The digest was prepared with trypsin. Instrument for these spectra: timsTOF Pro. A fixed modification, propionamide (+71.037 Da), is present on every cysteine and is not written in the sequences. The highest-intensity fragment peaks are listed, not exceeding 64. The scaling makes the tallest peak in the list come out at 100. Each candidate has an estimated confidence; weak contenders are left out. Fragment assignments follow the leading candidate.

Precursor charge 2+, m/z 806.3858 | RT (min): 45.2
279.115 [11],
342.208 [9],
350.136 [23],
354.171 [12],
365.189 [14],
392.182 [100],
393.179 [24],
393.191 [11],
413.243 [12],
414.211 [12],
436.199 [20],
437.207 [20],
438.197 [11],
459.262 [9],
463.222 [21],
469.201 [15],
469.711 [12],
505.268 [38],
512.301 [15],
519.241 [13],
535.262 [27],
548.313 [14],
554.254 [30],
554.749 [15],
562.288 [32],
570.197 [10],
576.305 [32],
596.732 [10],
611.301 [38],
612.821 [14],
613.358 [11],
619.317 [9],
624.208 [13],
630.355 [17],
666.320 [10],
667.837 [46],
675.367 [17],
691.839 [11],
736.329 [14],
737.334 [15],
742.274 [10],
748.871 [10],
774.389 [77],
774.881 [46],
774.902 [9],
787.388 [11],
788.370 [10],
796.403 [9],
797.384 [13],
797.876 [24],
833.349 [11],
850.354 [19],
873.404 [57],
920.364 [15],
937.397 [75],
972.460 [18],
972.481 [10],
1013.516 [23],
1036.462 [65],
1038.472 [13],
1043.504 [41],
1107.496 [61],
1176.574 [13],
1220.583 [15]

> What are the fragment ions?
y4 at 436.199, y6 +HY at 736.329, y7 +N at 850.354, y8 +S at 937.397, y8^2 at 469.201, y9 +V at 1036.462, y10 +A at 1107.496, y10^2 at 554.254, y11 +I at 1220.583, b3 +YDL at 392.182, b4 +I at 505.268, b5 +A at 576.305, b6 +V at 675.367, b9 +SNH at 1013.516, b10 +Y at 1176.574, y5-CH4SO at 535.262, y7-NH3 at 833.349, y8-NH3 at 920.364, y9-CH4SO at 972.460, y10-CH4SO at 1043.504, a5 at 548.313, p-CH4SO^2 at 774.389, p-H2O^2 at 797.384, p-NH3^2 at 797.876, int(DLIA) at 413.243

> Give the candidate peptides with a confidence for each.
{"YDLIAVSNHYGGM[+15.9949]R": "secure, 98%"}

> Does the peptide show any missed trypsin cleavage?
No missed cleavages.

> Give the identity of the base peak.
Peak m/z 392.182 -> b3: the first 3 residues (YDL), charge 1+.

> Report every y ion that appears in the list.
y4, y6, y7, y8, y9, y10 and y11.